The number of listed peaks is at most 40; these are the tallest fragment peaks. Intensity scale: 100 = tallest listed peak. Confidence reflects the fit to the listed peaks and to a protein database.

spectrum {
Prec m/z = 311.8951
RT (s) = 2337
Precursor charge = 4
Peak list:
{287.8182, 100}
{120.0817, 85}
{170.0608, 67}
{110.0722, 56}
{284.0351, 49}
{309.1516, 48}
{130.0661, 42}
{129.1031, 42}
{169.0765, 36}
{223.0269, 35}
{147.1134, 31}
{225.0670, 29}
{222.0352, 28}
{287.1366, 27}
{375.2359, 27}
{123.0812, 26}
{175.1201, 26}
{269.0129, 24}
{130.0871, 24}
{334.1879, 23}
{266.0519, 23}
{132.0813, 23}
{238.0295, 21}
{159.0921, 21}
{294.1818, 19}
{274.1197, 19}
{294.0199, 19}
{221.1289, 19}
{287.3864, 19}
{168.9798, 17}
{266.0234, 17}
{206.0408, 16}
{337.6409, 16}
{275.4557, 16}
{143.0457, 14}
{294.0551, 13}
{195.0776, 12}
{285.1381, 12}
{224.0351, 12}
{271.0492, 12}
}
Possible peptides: {"DWEM[+15.9949]HVHFK": "probable, 90%"}
PTMs: oxidation on M4; Molecular formula: C57H77N15O15S; Calculated mass: 1243.5444 Da; Intensity explained: 28%; Cleavages seen: 3 of 8; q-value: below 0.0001; Protein: Vesicular integral-membrane protein VIP36 (LMAN2, Q12907); Organism: Homo sapiens; Order taken from the database: D1-M4, H5-H7
Fragment assignments: Imm-H at 110.07; Imm-F at 120.08; y1-18 at 129.10; y1-17 at 130.09; y1 at 147.11; Imm-W at 159.09; a2 at 274.12; y2 at 294.18; y5^2 at 334.19

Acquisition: The sample was taken from Homo sapiens. Experimental condition: strain: U-2 OS; material: cells. Digest: trypsin. Setup: Q Exactive HF, HCD.